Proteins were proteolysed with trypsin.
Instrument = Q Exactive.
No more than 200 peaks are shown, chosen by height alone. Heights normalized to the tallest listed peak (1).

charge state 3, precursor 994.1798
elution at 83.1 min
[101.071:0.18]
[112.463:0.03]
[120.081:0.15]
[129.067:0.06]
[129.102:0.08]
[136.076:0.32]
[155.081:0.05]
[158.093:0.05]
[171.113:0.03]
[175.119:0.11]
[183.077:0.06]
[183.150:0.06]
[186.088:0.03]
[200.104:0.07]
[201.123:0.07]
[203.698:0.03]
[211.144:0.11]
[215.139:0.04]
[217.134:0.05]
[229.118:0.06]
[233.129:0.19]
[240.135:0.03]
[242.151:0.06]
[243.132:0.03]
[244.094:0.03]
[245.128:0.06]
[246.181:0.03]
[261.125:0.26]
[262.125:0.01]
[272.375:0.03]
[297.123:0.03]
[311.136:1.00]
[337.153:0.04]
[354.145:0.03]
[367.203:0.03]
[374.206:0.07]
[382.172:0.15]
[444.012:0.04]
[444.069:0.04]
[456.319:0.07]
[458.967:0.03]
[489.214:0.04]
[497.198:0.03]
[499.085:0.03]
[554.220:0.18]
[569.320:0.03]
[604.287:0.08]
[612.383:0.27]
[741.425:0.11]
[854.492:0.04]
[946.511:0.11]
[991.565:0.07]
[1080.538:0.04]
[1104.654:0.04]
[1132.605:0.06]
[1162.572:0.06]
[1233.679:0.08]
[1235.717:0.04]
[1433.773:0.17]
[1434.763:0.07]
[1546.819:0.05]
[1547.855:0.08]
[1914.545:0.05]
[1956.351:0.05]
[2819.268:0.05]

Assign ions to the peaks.
311.14: b3, 136.08: imm. Y, 612.38: y5, 261.13: internal YP, 233.13: internal YP-28, 101.07: imm. Q, 554.22: b6, 1433.77: y12, 382.17: b4, 175.12: y1, 211.14: internal PI, 741.43: y6, 1233.68: y10, 991.57: y8, 200.10: internal AQ, 374.21: internal PYI, 201.12: internal IS, 1132.61: y20^2, 183.15: internal PI-28, 183.08: b2, 242.15: internal IQ, 155.08: a2, 158.09: y1-17, 1104.65: y9, 215.14: internal EL-28, 497.20: b5, 243.13: internal EL, 244.09: internal ADG, 262.13: internal YP+i

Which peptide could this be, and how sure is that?
1. [Gln->pyro-Glu]-QAQADGYPYISGTVIAEELHLEPIQVR | 99%

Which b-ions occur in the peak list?
b2, b3, b4, b5 and b6.

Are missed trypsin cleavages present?
Count: 0.

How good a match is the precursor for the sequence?
We calculate m/z 994.1732, so the error is +6.6 ppm.

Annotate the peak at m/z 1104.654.
The annotation at m/z 1104.654 is y9, which stands for the last 9 residues (LHLEPIQVR), charge 1+.